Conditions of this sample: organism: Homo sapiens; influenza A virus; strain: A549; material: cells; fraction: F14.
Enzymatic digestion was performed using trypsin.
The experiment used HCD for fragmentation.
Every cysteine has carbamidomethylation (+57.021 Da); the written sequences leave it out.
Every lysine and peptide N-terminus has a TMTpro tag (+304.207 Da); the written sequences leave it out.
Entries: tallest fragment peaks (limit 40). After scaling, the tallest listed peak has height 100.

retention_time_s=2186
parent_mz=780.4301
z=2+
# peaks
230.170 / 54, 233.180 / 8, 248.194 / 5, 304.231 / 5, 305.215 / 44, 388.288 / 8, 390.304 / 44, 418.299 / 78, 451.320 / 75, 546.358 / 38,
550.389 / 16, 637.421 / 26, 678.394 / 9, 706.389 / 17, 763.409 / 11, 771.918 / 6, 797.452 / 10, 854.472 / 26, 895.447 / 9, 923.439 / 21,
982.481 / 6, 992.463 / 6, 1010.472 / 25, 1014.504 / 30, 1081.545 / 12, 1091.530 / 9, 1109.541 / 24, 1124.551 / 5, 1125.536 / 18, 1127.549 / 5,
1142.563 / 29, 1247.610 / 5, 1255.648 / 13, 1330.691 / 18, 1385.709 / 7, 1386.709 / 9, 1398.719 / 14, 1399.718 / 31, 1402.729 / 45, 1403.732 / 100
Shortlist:
1. IQCGCSVK, 99%
PTMs: only the fixed ones
Chemical formula: C53[13C]14H116N14[15N]4O19S2
Calculated mass: 1558.8457 Da
Precursor mass error: -0.0 ppm
Matched intensity: 65%
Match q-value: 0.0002
Protein's organism: Homo sapiens
Neutral mass: 1558.846 Da
Fragment matches: {"b1": 418.299, "y1": 451.320, "a1": 390.304, "whole tag": 305.215, "b2": 546.358, "y6": 1014.504, "y7": 1142.563, "y5": 854.472, "y3": 637.421, "b6": 1010.472, "b7": 1109.541, "b5": 923.439, "y7-NH3": 1125.536, "b3": 706.389, "y2": 550.389, "a7": 1081.545, "b4": 763.409, "y4": 797.452, "b7-H2O": 1091.530, "a3": 678.394, "a5": 895.447, "b6-H2O": 992.463, "a6": 982.481, "precursor-NH3++": 771.918, "y7-H2O": 1124.551}